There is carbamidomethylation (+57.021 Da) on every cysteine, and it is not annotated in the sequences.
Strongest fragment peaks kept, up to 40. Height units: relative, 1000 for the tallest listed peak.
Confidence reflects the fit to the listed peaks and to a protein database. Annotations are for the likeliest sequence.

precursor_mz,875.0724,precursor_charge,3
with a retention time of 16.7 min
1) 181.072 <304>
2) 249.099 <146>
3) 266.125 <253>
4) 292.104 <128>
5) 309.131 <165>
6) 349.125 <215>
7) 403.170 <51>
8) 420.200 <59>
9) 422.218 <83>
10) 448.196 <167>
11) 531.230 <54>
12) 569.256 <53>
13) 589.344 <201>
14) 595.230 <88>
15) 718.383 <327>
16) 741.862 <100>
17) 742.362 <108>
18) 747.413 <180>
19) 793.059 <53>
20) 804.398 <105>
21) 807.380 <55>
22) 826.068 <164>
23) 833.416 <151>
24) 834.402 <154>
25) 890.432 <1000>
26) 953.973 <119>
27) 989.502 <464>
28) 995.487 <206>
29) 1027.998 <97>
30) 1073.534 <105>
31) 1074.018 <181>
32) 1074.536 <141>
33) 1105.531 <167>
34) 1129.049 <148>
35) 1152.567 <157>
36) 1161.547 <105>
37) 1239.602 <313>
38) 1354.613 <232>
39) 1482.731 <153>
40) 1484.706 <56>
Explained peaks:
y5: 589.344
y6 +E: 718.383
y7 +D: 833.416
y8 +G: 890.432
y9 +V: 989.502
y10 +Y: 1152.567
b1 +[Carbamyl]-H: 181.072
b2 +Q: 309.131
b2-NH3: 292.104
b3-NH3: 349.125
b4-NH3: 448.196
Proposed peptides:
#1 [Carbamyl]-HQGVMVGMGQKDCYVGDEAQSKR, 0.90
Theoretical neutral mass: 2622.1737 Da; Precursor mass error: +8.2 ppm; Cleavages seen: 8 of 22; From protein: Beta-actin-like protein 2 (ACTBL2, Q562R1); Organism: Homo sapiens

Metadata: The analysed material came from Homo sapiens. Sample conditions: material: lung tissue; clinical group: adjacent non-tumor lung; method: label-free LC-MS/MS, Q Exactive, basic reversed-phase fractionation; fraction: bRPLC fraction 06. Peptides were generated by digestion with trypsin. Peptide fragmentation: HCD.